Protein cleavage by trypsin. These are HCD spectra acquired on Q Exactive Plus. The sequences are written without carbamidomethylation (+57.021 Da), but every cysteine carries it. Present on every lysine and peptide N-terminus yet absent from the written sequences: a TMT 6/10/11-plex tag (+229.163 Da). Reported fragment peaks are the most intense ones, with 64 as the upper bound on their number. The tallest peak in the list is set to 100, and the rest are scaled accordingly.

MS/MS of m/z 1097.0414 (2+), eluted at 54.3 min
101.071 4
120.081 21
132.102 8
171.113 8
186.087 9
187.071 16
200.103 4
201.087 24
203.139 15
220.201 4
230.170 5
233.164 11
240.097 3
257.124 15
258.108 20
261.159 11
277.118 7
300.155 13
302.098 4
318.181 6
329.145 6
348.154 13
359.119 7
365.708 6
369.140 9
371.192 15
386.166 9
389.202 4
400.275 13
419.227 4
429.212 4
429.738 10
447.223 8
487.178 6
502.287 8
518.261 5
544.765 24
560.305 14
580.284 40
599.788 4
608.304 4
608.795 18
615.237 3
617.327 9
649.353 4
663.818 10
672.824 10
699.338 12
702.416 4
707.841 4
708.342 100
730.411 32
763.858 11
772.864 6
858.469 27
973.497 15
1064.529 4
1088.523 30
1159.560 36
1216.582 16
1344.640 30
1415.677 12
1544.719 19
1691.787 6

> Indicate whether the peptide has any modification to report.
Modifications to report: none.

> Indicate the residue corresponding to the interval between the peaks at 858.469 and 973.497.
Observed 115.028, residue mass 115.027, matched to aspartate (D).

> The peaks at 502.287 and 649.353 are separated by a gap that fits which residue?
The gap is 147.066, which matches phenylalanine (F), residue mass 147.068.

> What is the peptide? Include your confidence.
GLCGLQDDAGQAEFLGEAL 99%

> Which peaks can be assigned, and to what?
{"1159.560": "b9", "730.411": "b5", "1344.640": "b11", "1088.523": "b8", "858.469": "b6", "120.081": "imm(F)", "258.108": "internal-GEA", "1544.719": "b13", "1216.582": "b10", "973.497": "b7", "371.192": "y4-18", "203.139": "y2", "257.124": "internal-AGQ", "560.305": "b3", "348.154": "internal-AEF", "300.155": "internal-LGE", "400.275": "b2", "1415.677": "b12", "386.166": "internal-GQAE", "617.327": "b4", "132.102": "y1", "447.223": "internal-EFLG", "502.287": "y5", "359.119": "internal-QDD", "329.145": "internal-QAE", "1691.787": "b14", "318.181": "internal-FLG", "230.170": "intact tag", "302.098": "internal-DDA", "649.353": "y6", "101.071": "imm(Q)", "702.416": "a5", "389.202": "y4", "240.097": "internal-GEA-18"}